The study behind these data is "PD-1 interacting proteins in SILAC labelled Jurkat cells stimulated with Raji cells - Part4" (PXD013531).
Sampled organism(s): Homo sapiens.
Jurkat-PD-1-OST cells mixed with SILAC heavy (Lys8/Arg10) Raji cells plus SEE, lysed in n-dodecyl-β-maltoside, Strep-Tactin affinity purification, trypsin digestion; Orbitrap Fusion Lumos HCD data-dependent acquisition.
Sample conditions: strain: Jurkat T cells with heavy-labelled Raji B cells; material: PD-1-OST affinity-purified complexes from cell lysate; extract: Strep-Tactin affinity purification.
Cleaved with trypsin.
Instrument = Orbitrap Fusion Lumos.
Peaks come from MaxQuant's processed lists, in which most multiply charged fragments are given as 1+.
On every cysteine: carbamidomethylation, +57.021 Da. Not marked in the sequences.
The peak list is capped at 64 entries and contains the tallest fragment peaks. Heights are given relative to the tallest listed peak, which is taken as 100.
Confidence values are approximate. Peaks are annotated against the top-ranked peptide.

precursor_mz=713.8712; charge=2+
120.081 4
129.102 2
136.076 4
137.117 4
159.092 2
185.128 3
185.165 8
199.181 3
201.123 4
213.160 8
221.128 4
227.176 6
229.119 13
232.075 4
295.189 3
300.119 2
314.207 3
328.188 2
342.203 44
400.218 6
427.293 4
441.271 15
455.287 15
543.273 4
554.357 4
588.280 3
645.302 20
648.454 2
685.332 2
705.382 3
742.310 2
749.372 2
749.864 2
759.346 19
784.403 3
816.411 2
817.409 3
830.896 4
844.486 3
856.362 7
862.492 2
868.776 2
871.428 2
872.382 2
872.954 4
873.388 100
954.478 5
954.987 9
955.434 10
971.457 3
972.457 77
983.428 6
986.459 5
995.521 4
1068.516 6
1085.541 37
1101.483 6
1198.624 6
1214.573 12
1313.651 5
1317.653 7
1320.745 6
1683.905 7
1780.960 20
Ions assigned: y(1) +R[+10.0083] (185.128) | y(3) +SQ (400.218) | y(5) +GM (588.280) | y(6) +G (645.302) | y(7) +N (759.346) | y(8) +N (873.388) | y(9) +V (972.457) | y(10) +L (1085.541) | y(10)^2 (543.273) | y(11) +I (1198.624) | y(12) +D (1313.651) | b(2) +ID (229.119) | b(3) +I (342.203) | b(4) +L (455.287) | b(5) +V (554.357) | y(8)-NH3 (856.362) | y(9)-NH3 (955.434) | y(10)-NH3 (1068.516) | a(2) (201.123) | a(3) (314.207) | a(4) (427.293) | int(LV-CO) (185.165) | int(IL-CO) (199.181) | int(LV) (213.160) | int(IL) (227.176) | int(DILV) (441.271)
Candidate peptides:
#1 IDILVNNGGMSQR[+10.0083], high
Elemental formula: C52[13C]6H101N15[15N]4O20S | Measured neutral mass: 1425.728 Da | Residues the ladder does not order: G9-M10, S11-Q12